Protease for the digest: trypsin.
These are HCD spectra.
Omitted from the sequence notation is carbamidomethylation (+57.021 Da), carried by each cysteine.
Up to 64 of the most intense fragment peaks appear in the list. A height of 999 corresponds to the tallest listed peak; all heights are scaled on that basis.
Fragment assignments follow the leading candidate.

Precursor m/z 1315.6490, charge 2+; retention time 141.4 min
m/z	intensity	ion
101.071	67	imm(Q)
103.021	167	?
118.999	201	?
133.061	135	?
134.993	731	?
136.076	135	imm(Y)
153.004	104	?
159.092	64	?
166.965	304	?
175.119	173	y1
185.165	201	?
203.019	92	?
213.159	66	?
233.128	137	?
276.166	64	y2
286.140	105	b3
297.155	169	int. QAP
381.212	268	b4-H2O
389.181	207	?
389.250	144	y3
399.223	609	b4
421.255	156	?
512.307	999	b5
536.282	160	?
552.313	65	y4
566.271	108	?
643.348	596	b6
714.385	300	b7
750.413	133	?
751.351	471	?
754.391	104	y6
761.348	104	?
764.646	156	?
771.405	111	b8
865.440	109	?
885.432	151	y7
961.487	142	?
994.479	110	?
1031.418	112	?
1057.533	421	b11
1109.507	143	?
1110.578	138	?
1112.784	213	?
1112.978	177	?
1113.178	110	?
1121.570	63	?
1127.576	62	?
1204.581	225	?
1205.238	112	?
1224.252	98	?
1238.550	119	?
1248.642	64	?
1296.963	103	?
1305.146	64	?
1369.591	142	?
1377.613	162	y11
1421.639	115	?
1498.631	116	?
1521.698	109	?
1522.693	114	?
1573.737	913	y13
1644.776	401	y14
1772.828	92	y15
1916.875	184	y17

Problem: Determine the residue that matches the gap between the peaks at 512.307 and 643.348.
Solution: Taking the difference yields 131.041, in agreement with methionine (M), residue mass 131.040.

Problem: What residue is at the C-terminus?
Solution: Arginine (R)

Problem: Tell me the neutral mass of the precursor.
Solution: 2629.283 Da. Working: subtract the proton mass 1.00728 from the m/z, then multiply by 2.

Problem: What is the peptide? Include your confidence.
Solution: [Acetyl]-AATLLMAGSQAPVTFEDMAMYLTR
Chance of being right: 90%

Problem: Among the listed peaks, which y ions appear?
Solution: y1, y2, y3, y4, y6, y7, y11, y13, y14, y15 and y17.

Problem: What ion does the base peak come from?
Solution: The ion at m/z 512.307 is b5, corresponding to the first 5 residues (AATLL), charge 1+.

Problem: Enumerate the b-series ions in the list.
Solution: b3, b4, b5, b6, b7, b8 and b11.

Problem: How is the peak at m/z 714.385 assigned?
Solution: That's b7 at m/z 714.385, in other words the first 7 residues (AATLLMA), charge 1+.